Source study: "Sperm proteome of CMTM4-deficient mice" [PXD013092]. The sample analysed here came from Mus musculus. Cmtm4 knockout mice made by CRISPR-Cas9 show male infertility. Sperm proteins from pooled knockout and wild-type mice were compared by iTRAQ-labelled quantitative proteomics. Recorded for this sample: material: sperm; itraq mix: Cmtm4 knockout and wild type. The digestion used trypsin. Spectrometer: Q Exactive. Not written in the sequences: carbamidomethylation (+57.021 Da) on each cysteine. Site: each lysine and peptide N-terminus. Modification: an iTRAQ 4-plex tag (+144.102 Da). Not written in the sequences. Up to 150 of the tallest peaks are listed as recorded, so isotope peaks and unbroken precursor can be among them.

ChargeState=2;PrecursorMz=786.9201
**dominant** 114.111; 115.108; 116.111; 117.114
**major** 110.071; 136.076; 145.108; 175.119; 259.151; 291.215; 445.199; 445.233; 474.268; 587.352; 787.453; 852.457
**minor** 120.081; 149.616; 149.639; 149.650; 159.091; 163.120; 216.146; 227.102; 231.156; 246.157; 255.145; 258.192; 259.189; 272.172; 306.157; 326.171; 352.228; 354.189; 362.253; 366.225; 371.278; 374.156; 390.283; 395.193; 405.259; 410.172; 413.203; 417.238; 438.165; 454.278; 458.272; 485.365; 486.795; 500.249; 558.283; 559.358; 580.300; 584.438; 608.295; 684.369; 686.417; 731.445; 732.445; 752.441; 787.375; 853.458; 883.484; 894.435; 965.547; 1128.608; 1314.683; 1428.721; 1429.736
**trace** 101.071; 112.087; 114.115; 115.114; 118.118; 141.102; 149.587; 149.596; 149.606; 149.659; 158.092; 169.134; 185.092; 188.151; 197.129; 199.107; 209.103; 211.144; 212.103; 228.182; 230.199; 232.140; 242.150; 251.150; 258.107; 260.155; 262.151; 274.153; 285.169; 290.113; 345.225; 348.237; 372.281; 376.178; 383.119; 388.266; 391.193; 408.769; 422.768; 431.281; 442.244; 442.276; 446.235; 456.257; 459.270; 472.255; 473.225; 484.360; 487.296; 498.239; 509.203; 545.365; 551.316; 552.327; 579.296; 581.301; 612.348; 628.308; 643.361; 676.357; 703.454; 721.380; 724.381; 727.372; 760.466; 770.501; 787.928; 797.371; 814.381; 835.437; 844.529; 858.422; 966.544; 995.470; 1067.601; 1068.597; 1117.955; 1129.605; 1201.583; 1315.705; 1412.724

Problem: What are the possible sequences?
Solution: NWYLPAPEVSPR
Est. probability: 99%

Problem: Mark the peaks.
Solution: 112.09: imm(R-NH3); 114.11: reporter ion; 114.12: reporter ion; 115.11: reporter ion; 115.11: reporter ion; 116.11: reporter ion; 117.11: reporter ion; 118.12: reporter ion+i; 136.08: imm(Y); 145.11: whole tag; 158.09: y1-NH3; 159.09: imm(W); 175.12: y1; 231.16: a1; 255.15: y2-NH3; 259.15: b1; 260.16: b1+i; 272.17: y2; 326.17: internal PEV; 395.19: internal PAPE; 413.20: internal PEVS; 417.24: a2; 445.23: b2; 446.24: b2+i; 458.27: y4; 474.27: y9-H2O²⁺; 580.30: a3; 581.30: a3+i; 608.30: b3; 684.37: y6; 721.38: b4; 835.44: y8-NH3; 852.46: y8; 853.46: y8+i; 965.55: y9; 966.54: y9+i; 1128.61: y10; 1129.61: y10+i; 1314.68: y11

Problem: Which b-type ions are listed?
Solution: b1, b2, b3 and b4.